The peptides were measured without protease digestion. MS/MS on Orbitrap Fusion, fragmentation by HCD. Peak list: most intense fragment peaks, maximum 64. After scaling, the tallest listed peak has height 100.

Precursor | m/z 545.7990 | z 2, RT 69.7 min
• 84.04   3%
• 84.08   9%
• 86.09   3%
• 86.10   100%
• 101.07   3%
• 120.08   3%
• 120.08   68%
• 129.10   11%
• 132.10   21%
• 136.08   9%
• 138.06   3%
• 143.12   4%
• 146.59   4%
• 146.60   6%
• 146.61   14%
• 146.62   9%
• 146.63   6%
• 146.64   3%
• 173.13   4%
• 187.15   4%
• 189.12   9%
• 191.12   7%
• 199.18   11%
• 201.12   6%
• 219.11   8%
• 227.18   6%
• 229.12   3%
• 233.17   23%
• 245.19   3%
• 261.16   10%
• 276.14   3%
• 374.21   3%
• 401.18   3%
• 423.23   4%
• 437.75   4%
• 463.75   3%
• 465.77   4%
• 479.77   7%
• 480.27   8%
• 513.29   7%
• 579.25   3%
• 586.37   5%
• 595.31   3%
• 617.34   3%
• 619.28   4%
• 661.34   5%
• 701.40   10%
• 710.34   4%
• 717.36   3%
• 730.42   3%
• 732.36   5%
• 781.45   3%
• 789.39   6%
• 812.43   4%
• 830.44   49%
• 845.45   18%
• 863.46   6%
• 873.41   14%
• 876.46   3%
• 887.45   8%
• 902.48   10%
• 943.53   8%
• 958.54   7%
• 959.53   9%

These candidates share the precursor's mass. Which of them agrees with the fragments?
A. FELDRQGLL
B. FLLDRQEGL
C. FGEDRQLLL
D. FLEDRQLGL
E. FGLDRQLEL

D - FLEDRQLGL.

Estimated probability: 99%
Peak identities: 84.04 -> E-H2O immonium | 86.10 -> L/I immonium | 101.07 -> Q immonium | 120.08 -> F immonium | 132.10 -> y(1) | 189.12 -> y(2) | 233.17 -> a(2) | 261.16 -> b(2) | 401.18 -> internal EDR | 463.75 -> y(8)-NH3++ | 586.37 -> y(5) | 661.34 -> b(5) | 701.40 -> y(6) | 789.39 -> b(6) | 812.43 -> y(7)-H2O | 830.44 -> y(7) | 902.48 -> b(7) | 943.53 -> y(8)
Probably mixed in: ILM(+15.99)KDIDIL/2 at m/z 545.32, with 227.18 -> b(2) | 245.19 -> y(2) | 374.21 -> b(3) | 617.34 -> b(5) | 730.42 -> b(6) | 845.45 -> b(7) | 863.46 -> y(7) | 958.54 -> b(8)